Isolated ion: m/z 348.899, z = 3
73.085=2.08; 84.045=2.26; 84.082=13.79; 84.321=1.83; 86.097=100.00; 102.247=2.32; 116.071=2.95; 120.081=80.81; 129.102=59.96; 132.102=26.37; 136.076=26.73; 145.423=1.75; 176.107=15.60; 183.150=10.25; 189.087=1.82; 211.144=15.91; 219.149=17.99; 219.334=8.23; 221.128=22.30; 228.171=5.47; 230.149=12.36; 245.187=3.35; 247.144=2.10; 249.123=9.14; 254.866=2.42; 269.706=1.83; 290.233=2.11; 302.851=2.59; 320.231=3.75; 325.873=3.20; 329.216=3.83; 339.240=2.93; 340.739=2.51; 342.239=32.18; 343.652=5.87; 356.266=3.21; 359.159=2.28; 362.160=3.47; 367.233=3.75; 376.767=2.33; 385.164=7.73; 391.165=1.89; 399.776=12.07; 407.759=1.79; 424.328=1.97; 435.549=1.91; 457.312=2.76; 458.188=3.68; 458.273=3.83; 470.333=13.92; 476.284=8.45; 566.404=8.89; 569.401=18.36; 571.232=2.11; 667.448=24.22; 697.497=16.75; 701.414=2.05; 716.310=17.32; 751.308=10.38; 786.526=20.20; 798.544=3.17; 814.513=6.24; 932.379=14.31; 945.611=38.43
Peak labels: 132.102 is y1 +L, 245.187 is y2 +L, 342.239 is y3 +P, 470.333 is y4 +K, 569.401 is y5 +V, 697.497 is y6 +K, 798.544 is y7 +T, 399.776 is y7 2+, 945.611 is y8 +F, 247.144 is b2 +VF, 476.284 is b4 +TK, 340.739 is y6-NH3 2+, 458.273 is b4-H2O, 219.149 is a2, 183.150 is PL-CO internal, 211.144 is PL internal, 221.128 is FT-CO internal, 228.171 is KV internal, 230.149 is TK internal, 249.123 is FT internal, 329.216 is TKV internal, 339.240 is KPL internal, 356.266 is KVK internal, 457.312 is TKVK internal, 84.082 is immonium K-NH3, 86.097 is immonium L/I, 120.081 is immonium F
Sequences that fit:
- VFTKVKPLL: 99%
PTMs: none | Calculated mass: 1043.6743 Da | Explained intensity: 63% | Protein match: Myosin-10 (MYH10, P35580) | Protein positions: 837-845 | Species: Homo sapiens | Measured neutral mass: 1043.675 Da

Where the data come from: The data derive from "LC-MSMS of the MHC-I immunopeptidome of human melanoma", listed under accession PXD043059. The sample was obtained from Homo sapiens. Experimental condition: extract: MHC class I immunoprecipitated peptides. Was there a digestion step? No, the peptides were measured without protease treatment. Spectra were acquired on orbitrap.